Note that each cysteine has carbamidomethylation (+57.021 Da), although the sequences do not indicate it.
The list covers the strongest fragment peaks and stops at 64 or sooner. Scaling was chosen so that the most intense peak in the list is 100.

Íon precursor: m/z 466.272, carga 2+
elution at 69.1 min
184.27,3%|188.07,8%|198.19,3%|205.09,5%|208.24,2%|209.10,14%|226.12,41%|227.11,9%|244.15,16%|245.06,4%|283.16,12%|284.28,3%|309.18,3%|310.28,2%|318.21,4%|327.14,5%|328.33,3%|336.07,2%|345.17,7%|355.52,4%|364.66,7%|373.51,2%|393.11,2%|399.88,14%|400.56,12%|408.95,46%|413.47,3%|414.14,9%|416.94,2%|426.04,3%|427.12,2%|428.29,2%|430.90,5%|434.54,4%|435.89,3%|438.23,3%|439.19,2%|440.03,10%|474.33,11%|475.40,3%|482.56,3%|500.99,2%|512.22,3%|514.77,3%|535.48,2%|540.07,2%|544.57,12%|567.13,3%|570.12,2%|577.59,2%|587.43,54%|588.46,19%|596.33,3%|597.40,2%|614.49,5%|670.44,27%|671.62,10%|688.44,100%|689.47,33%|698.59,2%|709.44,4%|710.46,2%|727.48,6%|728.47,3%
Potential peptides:
#1 DKTIRLW, 90%
#2 DKTLRLW, 10%
Theoretical neutral mass: 930.5287 Da
Annotated peaks, taking the likeliest candidate: 688.44 (y(5)); 587.43 (y(4)); 408.95 (y(6)^2); 226.12 (b(2)-H2O); 689.47 (y(5) iso1); 670.44 (y(5)-H2O); 588.46 (y(4) iso1); 244.15 (b(2)); 399.88 (y(6)-H2O^2); 474.33 (y(3)); 671.62 (y(5)-H2O iso1); 345.17 (b(3)); 727.48 (b(6)); 205.09 (y(1)); 614.49 (b(5)); 327.14 (b(3)-H2O); 318.21 (y(2)); 709.44 (b(6)-H2O); 475.40 (y(3) iso1); 728.47 (b(6) iso1); 596.33 (b(5)-H2O)

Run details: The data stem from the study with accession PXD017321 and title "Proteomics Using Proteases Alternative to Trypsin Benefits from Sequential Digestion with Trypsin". The sample was obtained from Schizosaccharomyces pombe OY26. Sample details: strain: oy26; material: whole cell lysate; extract: in-gel digest with AspN. Protease used: Asp-N. Instrument and fragmentation method: LTQ Orbitrap Elite, CID. The fragment scans are low resolution (about ±0.5 m/z).